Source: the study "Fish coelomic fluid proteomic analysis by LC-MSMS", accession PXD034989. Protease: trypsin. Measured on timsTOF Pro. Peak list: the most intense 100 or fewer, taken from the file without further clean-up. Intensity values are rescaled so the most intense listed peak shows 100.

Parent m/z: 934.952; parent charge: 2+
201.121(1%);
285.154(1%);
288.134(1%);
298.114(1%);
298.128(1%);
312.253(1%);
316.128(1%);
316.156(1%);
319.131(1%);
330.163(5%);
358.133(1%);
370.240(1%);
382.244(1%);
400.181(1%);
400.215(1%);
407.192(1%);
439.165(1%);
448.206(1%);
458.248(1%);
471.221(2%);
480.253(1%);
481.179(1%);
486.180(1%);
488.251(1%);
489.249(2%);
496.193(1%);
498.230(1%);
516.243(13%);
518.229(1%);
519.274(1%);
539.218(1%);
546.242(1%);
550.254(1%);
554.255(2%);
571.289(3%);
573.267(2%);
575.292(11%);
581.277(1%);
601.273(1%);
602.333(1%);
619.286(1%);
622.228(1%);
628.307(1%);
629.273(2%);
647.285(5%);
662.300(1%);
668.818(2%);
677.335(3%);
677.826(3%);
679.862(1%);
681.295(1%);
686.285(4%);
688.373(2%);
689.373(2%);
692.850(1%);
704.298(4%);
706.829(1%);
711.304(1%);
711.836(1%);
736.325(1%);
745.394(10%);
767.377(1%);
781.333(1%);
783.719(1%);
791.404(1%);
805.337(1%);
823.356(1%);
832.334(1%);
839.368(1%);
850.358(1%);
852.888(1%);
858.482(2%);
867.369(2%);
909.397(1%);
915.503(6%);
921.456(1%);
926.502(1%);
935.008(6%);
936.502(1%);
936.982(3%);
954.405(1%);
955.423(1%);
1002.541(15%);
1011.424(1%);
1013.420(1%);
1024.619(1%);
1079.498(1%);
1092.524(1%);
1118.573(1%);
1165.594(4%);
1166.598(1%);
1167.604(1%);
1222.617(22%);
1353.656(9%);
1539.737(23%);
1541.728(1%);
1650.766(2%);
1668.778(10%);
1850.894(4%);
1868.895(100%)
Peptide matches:
1) SLEWMGYSGLGLGYHAK, 99%
Mods: none; Molecular formula: C86H125N21O24S; Theoretical neutral mass: 1867.8927 Da; Matched intensity: 79%; Precursor neutral mass: 1867.889 Da; Residues whose order the peaks leave open: S1-L2, G13-K17
Peak identities: 201.12 -> b2 | 288.13 -> internal EW-CO | 316.13 -> internal EW | 330.16 -> b3 | 439.17 -> internal MGYS | 458.25 -> y9²⁺ | 488.25 -> a4 | 498.23 -> b4-H2O | 516.24 -> b4 | 575.29 -> y5 | 619.29 -> a5 | 629.27 -> b5-H2O | 647.29 -> b5 | 668.82 -> y13-NH3²⁺ | 677.34 -> y13²⁺ | 686.29 -> b6-H2O | 688.37 -> y6 | 689.37 -> y6 isotope | 704.30 -> b6 | 745.39 -> y7 | 839.37 -> a7 | 852.89 -> b16-H2O²⁺ | 858.48 -> y8 | 867.37 -> b7 | 915.50 -> y9 | 954.41 -> b8 | 1002.54 -> y10 | 1011.42 -> b9 | 1165.59 -> y11 | 1166.60 -> y11 isotope | 1222.62 -> y12 | 1353.66 -> y13 | 1539.74 -> y14 | 1650.77 -> y15-H2O | 1668.78 -> y15 | 1868.90 -> precursor